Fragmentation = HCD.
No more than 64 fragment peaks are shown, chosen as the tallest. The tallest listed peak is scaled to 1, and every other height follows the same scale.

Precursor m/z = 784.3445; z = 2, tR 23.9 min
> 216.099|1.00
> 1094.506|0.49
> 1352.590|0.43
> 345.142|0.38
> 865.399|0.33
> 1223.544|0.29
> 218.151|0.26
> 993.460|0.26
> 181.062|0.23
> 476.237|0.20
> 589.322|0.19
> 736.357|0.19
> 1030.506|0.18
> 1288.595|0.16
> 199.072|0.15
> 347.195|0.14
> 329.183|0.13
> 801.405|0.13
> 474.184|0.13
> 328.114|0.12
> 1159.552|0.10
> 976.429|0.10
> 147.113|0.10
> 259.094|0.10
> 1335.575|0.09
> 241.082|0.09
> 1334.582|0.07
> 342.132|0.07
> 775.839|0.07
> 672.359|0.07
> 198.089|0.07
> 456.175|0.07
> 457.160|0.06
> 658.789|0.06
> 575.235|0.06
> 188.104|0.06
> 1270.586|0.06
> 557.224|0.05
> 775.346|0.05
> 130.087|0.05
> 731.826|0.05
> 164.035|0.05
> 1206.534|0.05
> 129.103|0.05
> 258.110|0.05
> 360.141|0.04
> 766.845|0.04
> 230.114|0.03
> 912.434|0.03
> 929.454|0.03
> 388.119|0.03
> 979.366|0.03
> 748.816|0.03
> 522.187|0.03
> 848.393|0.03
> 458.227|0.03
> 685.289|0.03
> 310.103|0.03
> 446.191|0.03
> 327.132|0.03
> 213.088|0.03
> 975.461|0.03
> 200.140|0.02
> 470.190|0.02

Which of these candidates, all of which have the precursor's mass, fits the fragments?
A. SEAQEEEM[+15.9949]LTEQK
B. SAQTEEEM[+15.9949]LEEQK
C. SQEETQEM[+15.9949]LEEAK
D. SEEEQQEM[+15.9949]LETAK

Candidate C, SQEETQEM[+15.9949]LEEAK. Matches among the b and y ions: 1 for A, 1 for B, 16 for C and 2 for D.

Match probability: 99%
Peak labels:
216.099 → b2+
1094.506 → y9+
1352.590 → y11+
345.142 → b3+
865.399 → y7+
1223.544 → y10+
218.151 → y2+
993.460 → y8+
476.237 → y4+
589.322 → y5+
736.357 → y6+
1030.506 → y9-CH4SO+
1288.595 → y11-CH4SO+
199.072 → b2-NH3+
347.195 → y3+
329.183 → y3-H2O+
801.405 → y7-CH4SO+
474.184 → b4+
328.114 → b3-NH3+
1159.552 → y10-CH4SO+
976.429 → y8-NH3+
147.113 → y1+
259.094 → int(EE)
1335.575 → y11-NH3+
241.082 → int(EE-H2O)
1334.582 → y11-H2O+
342.132 → int(EET-H2O)
775.839 → precursor-NH3++
672.359 → y6-CH4SO+
198.089 → b2-H2O+
456.175 → b4-H2O+
457.160 → b4-NH3+
575.235 → b5+
188.104 → a2+
557.224 → b5-H2O+
775.346 → precursor-H2O++
130.087 → y1-NH3+
731.826 → y12-H2O++
1206.534 → y10-NH3+
129.103 → y1-H2O+
258.110 → int(QE)
360.141 → int(EET)
230.114 → int(TQ)
979.366 → b8+
458.227 → y4-H2O+
446.191 → a4+
327.132 → b3-H2O+
200.140 → y2-H2O+